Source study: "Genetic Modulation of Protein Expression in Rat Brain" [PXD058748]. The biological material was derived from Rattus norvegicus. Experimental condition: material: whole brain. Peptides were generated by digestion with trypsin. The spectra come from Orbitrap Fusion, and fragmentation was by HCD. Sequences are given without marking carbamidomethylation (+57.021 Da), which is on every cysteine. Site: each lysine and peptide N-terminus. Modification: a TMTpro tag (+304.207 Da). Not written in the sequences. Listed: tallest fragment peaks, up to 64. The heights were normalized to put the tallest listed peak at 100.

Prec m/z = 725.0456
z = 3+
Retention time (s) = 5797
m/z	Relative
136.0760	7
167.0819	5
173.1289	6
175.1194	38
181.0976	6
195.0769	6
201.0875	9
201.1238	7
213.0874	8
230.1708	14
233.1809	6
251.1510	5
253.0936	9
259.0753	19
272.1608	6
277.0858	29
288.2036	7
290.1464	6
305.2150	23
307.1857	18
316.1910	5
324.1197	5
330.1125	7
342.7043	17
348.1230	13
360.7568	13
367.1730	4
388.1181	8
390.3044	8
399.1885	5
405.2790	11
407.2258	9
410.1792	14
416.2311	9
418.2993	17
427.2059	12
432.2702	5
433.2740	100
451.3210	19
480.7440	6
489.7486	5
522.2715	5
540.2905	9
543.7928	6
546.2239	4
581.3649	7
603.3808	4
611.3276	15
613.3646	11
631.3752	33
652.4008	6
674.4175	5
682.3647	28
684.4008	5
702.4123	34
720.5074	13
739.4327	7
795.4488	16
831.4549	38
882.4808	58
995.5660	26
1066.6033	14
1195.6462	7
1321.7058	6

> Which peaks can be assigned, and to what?
ion	m/z
b1	433.2740
y8	882.4808
y1	175.1194
b5	831.4549
b4	702.4123
b3	631.3752
int. EM(ox)	277.0858
y6	682.3647
y9	995.5660
tag ion	305.2150
int. EM(ox)-H2O	259.0753
y7	795.4488
y5	611.3276
y10	1066.6033
y3-NH3	410.1792
int. AEM(ox)	348.1230
y3	427.2059
a1	405.2790
b3-H2O	613.3646
int. AE	201.0875
y4	540.2905
int. HD	253.0936
int. IS	201.1238
int. AEM(ox)-H2O	330.1125
y11	1195.6462
y2	290.1464
int. AIS	272.1608
int. IS-CO	173.1289
int. PTAE	399.1885
int. LH	251.1510
a4	674.4175
b4-H2O	684.4008
int. PTAEM(ox)	546.2239
a3	603.3808

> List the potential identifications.
QPTAEM(ox)EAISLAALHDR
P(correct): 99%